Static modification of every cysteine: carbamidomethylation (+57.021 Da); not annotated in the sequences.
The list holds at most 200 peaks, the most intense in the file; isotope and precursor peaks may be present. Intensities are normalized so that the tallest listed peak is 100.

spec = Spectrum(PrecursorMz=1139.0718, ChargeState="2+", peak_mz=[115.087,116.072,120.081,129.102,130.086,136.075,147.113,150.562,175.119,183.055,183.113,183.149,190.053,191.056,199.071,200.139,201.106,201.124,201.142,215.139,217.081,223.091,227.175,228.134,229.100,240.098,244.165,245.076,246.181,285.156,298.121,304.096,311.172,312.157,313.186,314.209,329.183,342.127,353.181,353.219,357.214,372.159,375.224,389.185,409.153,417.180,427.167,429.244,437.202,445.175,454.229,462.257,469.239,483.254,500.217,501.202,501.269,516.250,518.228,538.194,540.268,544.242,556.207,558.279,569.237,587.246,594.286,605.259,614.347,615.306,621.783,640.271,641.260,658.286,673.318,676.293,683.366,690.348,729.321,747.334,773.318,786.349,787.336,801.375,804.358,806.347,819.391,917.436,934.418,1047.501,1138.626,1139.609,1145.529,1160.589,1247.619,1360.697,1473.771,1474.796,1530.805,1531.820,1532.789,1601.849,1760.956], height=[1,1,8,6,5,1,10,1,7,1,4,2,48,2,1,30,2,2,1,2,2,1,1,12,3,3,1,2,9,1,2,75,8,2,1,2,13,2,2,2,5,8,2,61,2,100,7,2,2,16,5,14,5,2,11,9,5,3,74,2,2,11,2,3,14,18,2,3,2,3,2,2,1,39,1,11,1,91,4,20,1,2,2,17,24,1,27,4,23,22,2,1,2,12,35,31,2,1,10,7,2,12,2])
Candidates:
* [+42.0106]-M[+15.9949]NITSAAGIISLLDEPMSEVK (near certain)
Protein: 26S proteasome non-ATPase regulatory subunit 1 (LOC118267453, A0A2H1W0Q6); Residues: 1-21; Protein's organism: Spodoptera frugiperda; Precursor neutral mass: 2276.129 Da; Residues whose order the peaks leave open: P16-M17
Matched peaks: 129.10 is y1-H2O | 130.09 is y1-NH3 | 147.11 is y1 | 183.11 is IS-H2O internal | 190.05 is b1 | 191.06 is b1 13C | 199.07 is SE-H2O internal | 200.14 is NI-CO internal | 201.11 is PM-CO internal | 201.12 is IS internal | 201.14 is NI-CO internal 13C | 215.14 is IT internal | 217.08 is SE internal | 227.18 is II internal | 228.13 is NI internal | 229.10 is PM internal | 240.10 is b2-CH4SO | 245.08 is DE internal | 246.18 is y2 | 304.10 is b2 | 311.17 is NIT-H2O internal | 313.19 is AAGI internal | 314.21 is IIS internal | 329.18 is NIT internal | 342.13 is DEP internal | 353.18 is b3-CH4SO | 357.21 is y3-H2O | 375.22 is y3 | 389.19 is a3 | 417.18 is b3 | 445.18 is EPMS internal | 454.23 is b4-CH4SO | 462.26 is y4 | 500.22 is b4-H2O | 501.20 is b4-NH3 | 518.23 is b4 | 544.24 is PMSEV internal | 587.25 is b5-H2O | 605.26 is b5 | 615.31 is y11-H2O^2 | 658.29 is b6-H2O | 673.32 is y6-NH3 | 676.29 is b6 | 690.35 is y6 | 729.32 is b7-H2O | 747.33 is b7 | 786.35 is b8-H2O | 801.38 is y7-H2O | 804.36 is b8 | 819.39 is y7 | 917.44 is b9 | 934.42 is y8 | 1047.50 is y9 | 1160.59 is y10 | 1247.62 is y11 | 1360.70 is y12 | 1530.81 is y14 | 1531.82 is y14 13C | 1601.85 is y15

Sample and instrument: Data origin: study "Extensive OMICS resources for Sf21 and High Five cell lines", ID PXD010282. Species listed for the study: Spodoptera frugiperda and Trichoplusia ni. Recorded for this sample: strain: Sf21; material: cells; extract: tryptic peptides, high pH reversed-phase prefractionated; method: MaxQuant Andromeda peak list, HCD FTMS. The proteins were cleaved with trypsin. Note that fragments of known charge are reported as if singly charged.